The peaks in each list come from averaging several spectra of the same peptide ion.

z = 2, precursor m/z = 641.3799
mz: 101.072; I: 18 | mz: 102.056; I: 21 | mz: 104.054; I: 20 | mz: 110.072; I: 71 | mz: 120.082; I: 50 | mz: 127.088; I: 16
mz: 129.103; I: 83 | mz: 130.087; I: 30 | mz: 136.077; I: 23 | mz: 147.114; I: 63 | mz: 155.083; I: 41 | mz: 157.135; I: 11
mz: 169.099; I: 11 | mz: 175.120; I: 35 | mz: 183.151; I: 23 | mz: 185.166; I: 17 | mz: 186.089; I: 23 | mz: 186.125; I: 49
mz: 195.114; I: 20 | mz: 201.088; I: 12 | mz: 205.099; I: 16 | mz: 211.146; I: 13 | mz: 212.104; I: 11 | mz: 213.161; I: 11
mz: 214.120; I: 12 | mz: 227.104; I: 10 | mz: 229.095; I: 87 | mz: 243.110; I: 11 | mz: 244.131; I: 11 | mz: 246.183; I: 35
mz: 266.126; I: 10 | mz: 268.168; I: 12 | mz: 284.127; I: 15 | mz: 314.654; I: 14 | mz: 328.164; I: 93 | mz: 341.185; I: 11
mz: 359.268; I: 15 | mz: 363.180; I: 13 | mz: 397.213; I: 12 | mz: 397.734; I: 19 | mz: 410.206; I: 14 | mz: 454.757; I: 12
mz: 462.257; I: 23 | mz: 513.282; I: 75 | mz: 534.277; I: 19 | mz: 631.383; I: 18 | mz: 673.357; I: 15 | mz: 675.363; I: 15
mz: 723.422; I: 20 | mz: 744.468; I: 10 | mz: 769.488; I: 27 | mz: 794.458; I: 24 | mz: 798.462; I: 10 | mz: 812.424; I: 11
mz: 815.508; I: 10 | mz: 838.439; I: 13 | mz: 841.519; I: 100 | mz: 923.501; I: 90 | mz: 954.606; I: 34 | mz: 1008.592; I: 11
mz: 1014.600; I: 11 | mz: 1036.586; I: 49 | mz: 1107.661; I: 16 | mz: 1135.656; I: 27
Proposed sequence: GPIAQALIGKDAK
Confidence: 90%
From protein: Enolase (eno, P0A6P9)
Position in protein: 73-85
Protein's organism: Escherichia coli
Order not fixed by the main ion series: G1-P2, A4-Q5, I8-A12
Labelled peaks: 101.07 (Imm-Q); 127.09 (a2); 129.10 (y1-H2O); 130.09 (y1-NH3); 147.11 (y1); 155.08 (b2); 268.17 (b3); 631.38 (y6); 744.47 (y7); 815.51 (y8); 1014.60 (y10); 1107.66 (a12); 1135.66 (b12)
Apparently also in the isolation window: RLQDPLAELVK (2+), giving 246.18 (y2); 359.27 (y3); 513.28 (b4); 723.42 (b6); 769.49 (y7); 794.46 (b7); 923.50 (b8); 1036.59 (b9)

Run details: Sample species: Escherichia coli. Which fragmentation method? HCD.